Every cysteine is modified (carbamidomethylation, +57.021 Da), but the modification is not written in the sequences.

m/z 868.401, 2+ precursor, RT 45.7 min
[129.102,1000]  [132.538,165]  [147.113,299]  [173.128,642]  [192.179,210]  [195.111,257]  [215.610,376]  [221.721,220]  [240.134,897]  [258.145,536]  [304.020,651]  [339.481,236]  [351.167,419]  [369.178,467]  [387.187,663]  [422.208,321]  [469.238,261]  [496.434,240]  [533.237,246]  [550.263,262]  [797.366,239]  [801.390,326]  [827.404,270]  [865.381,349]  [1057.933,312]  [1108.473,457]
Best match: EKELQDQWEQM[+15.9949]QK [0.99]
Modified residues: oxidation on M11
Molecular formula: C73H114N20O27S
Calculated monoisotopic mass: 1734.7883 Da
Share of listed intensity explained: 56%
Protein: Chaperone protein ClpB (clpA, A0AAI8MLV8)
Neutral mass: 1734.787 Da
Annotated peaks: y1 = 147.113, y3 = 422.208, y4 = 550.263, y6 = 865.381, y8 = 1108.473, b2 = 258.145, b3 = 387.187, y1-H2O = 129.102, y4-NH3 = 533.237, y6-CH4SO = 801.390, b2-H2O = 240.134, b3-H2O = 369.178

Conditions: Sample from Helicobacter cinaedi CCUG 18818 = ATCC BAA-847. Conditions of this sample: strain: ATCC BAA-847. Proteins were digested with trypsin. Instrument of acquisition: Q Exactive HF.